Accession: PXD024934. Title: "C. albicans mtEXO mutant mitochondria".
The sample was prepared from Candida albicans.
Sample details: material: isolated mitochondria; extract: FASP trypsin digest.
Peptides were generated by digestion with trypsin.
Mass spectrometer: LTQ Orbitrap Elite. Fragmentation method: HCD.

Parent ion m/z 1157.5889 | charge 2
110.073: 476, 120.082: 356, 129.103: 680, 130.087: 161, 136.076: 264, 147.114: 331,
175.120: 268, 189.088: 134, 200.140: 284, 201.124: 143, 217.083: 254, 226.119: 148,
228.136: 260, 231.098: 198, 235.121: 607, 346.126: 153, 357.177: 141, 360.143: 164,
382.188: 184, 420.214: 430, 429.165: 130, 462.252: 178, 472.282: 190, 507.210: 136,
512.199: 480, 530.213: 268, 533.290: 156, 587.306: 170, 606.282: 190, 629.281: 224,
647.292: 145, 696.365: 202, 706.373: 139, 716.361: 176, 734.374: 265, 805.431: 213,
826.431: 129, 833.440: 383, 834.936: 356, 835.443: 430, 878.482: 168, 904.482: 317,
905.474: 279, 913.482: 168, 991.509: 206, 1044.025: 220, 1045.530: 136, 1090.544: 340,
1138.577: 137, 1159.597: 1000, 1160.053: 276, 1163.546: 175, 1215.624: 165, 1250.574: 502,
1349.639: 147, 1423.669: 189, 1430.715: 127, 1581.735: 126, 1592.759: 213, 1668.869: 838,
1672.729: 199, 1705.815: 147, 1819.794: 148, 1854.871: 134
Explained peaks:
147.114,y1 +K
420.214,y4 +GSE
533.290,y5 +I
696.365,y6 +Y
1592.759,y14
1705.815,y15 +I
1044.025,y18++ +PHF
228.136,b2 +NL
462.252,b4 +PH
129.103,y1-H2O
130.087,y1-NH3
200.140,a2
382.188,int(PHF)
110.073,imm. H
120.082,imm. F
136.076,imm. Y
ID: NLPHFIYNYQGSLAYIGSEK
Probability correct: 90%
Formula: C108H156N26O31
Precursor mass error: +8.8 ppm
Share of listed intensity explained: 27%
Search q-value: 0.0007
Protein match: NADH:ubiquinone reductase (non-electrogenic) (NDE1, Q5AEC9)
Stretches of unproven order: N1-L2, P3-H4, Y7-A14, G17-E19